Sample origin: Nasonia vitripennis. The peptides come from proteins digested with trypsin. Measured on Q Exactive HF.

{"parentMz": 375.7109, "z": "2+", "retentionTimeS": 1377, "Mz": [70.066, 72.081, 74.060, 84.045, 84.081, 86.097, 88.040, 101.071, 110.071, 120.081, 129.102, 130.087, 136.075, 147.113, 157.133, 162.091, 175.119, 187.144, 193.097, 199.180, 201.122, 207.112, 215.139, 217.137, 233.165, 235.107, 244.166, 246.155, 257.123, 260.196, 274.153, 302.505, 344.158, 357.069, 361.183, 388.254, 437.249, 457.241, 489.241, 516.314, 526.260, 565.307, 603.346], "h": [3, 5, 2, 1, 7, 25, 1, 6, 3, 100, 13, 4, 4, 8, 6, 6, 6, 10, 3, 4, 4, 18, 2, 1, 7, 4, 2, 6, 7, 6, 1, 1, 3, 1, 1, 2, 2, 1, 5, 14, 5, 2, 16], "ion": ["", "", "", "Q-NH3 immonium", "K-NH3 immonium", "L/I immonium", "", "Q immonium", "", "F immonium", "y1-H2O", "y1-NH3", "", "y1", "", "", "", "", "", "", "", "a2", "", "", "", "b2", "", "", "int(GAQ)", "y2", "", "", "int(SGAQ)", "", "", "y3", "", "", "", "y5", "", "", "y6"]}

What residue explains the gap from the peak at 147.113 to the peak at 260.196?
The two peaks differ by 113.083; this matches leucine or isoleucine (L/I), residue mass 113.084.

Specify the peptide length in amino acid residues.
7 residues long.

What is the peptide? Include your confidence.
FSGAQLK
Chance of being right: 0.99

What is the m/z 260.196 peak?
m/z 260.196, ion y2, the last 2 residues (LK), charge 1+.

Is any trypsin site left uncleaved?
No.